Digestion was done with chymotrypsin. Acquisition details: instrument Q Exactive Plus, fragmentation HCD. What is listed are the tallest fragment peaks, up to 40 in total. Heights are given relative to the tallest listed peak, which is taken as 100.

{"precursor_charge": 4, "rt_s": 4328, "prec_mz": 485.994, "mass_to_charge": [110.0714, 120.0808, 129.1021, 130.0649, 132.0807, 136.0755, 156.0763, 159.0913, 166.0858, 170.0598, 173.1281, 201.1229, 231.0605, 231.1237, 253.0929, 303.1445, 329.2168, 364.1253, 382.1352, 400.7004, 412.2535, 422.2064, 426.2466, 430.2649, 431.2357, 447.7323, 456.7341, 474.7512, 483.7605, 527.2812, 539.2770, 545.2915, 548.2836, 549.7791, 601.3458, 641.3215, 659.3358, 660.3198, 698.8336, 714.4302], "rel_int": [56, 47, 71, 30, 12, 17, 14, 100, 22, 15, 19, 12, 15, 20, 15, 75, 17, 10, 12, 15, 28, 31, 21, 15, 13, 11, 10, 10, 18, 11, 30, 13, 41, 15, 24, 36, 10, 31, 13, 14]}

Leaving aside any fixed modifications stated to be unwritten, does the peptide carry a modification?
Yes, modified as follows: deamidation on N5.

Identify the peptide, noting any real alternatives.
KSLTN[Deamidated]DWEDHLAVKHF (prob. 95%)

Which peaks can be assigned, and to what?
- 110.0714: imm H
- 120.0808: imm F
- 159.0913: imm W
- 166.0858: y1
- 173.1281: internal SL-CO
- 201.1229: internal SL
- 231.0605: internal N[Deamidated]D
- 253.0929: internal DH
- 303.1445: y2
- 329.2168: b3
- 364.1253: internal EDH-H2O
- 382.1352: internal EDH
- 412.2535: b4-H2O
- 426.2466: y7²⁺
- 430.2649: b4
- 431.2357: y3
- 474.7512: y8-H2O²⁺
- 483.7605: y8²⁺
- 527.2812: b5-H2O
- 539.2770: y9-H2O²⁺
- 545.2915: b5
- 548.2836: y9²⁺
- 601.3458: y5
- 641.3215: y10²⁺
- 660.3198: b6
- 698.8336: y11²⁺
- 714.4302: y6

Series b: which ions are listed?
b3, b4, b5 and b6.

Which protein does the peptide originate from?
Heat shock protein HSP 90-alpha (HSP90AA1, P07900), residues 314 to 329 (other genes whose proteins hold it: 1).

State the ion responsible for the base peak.
Identity of m/z 159.0913: imm W - the immonium ion of tryptophan.

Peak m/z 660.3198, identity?
The ion b6 accounts for m/z 660.3198: the first 6 residues (KSLTND), charge 1+.